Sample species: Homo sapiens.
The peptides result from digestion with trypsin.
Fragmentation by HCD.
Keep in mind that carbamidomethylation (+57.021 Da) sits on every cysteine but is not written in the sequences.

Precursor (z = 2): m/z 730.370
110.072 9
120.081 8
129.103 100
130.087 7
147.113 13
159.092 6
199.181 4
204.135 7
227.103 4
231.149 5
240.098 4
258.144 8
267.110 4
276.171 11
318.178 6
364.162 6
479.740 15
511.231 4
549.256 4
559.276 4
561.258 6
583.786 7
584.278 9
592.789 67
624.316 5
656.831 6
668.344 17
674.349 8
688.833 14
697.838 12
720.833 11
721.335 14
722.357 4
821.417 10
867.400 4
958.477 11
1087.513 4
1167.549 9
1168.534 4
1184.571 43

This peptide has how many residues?
12 residues.

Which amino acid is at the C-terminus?
Lysine (K)

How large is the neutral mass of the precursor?
1458.725 Da, i.e. (m/z − 1.00728) × 2.

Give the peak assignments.
110.072 -> imm. H | 120.081 -> imm. F | 129.103 -> y1-H2O | 130.087 -> y1-NH3 | 147.113 -> y1 | 204.135 -> y2 | 227.103 -> PE internal | 267.110 -> EH internal | 276.171 -> b2 | 318.178 -> y3 | 364.162 -> PEH internal | 479.740 -> y8++ | 511.231 -> PEHF internal | 561.258 -> y5 | 583.786 -> y10-H2O++ | 584.278 -> y10-NH3++ | 592.789 -> y10++ | 624.316 -> PEHFL internal | 656.831 -> y11++ | 674.349 -> y6 | 821.417 -> y7 | 958.477 -> y8 | 1087.513 -> y9 | 1167.549 -> y10-NH3 | 1184.571 -> y10

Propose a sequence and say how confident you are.
FKPEHFLNENGK
Assignment confidence: 99%

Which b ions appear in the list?
b2.